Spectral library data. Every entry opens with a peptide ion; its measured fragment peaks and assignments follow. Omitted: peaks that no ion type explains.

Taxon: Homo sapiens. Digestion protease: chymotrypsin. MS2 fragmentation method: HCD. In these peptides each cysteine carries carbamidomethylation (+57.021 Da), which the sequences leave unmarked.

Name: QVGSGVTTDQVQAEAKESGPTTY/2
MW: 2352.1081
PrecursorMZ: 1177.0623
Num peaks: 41
200.1391 35 a2+
228.1341 31 b2+
283.1286 23 y2+
285.1558 12 b3+
400.2187 21 int AEAK
412.1826 29 b5-NH3+
429.2100 24 b5+
446.1866 20 int TTDQ
481.2293 42 y4+
500.2839 15 a6+
511.2507 51 b6-NH3+
528.2780 26 b6+
538.2501 34 y5+
612.2988 32 b7-NH3+
625.2833 13 y6+
629.3229 16 b7+
827.3872 31 b9-H2O+
845.3990 26 b9+
882.4183 44 y8+
935.4470 12 y9-H2O+
953.4567 83 y9+
1027.4900 12 b21-NH3++
1054.5171 21 b11-H2O+
1055.5044 36 b11-NH3+
1063.4969 19 y21++
1072.5275 21 b11+
1082.5007 74 y10+
1153.5338 100 y11+
1168.0535 55 precursor-H2O++
1263.5829 24 y12-H2O+
1264.5702 43 y12-NH3+
1281.5924 72 y12+
1380.6594 49 y13+
1382.6423 17 b14-H2O+
1490.7130 15 y14-H2O+
1491.6904 14 y14-NH3+
1508.7151 23 y14+
1623.7374 30 y15+
1724.7979 32 y16+
1825.8378 75 y17+
1855.8689 14 b19-NH3+
How sure: confident, 99%

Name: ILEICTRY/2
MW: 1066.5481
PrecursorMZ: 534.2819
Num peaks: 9
136.0757 8 imm. Y
199.1805 47 a2+
227.1755 22 b2+
356.2181 9 b3+
599.2609 24 y4+
712.3449 38 y5+
823.3763 8 y6-H2O+
841.3873 100 y6+
954.4709 32 y7+
How sure: probable, 95%

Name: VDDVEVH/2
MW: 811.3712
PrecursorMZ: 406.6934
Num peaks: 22
102.0551 1 imm. E
110.0714 20 imm. H
156.0769 100 y1+
187.1078 30 a2+
201.1234 2 int VE-CO
215.1028 24 b2+
229.1185 9 int VE
231.0614 6 int DD
237.1348 5 y2-H2O+
255.1453 37 y2+
302.1349 4 a3+
312.1192 2 b3-H2O+
330.1299 23 b3+
344.1455 14 int DVE
366.1775 10 y3-H2O+
384.1881 10 y3+
459.1726 20 int DDVE
483.2566 8 y4+
558.2408 3 b5+
598.2833 11 y5+
695.2995 3 y6-H2O+
713.3102 17 y6+
How sure: confident, 99%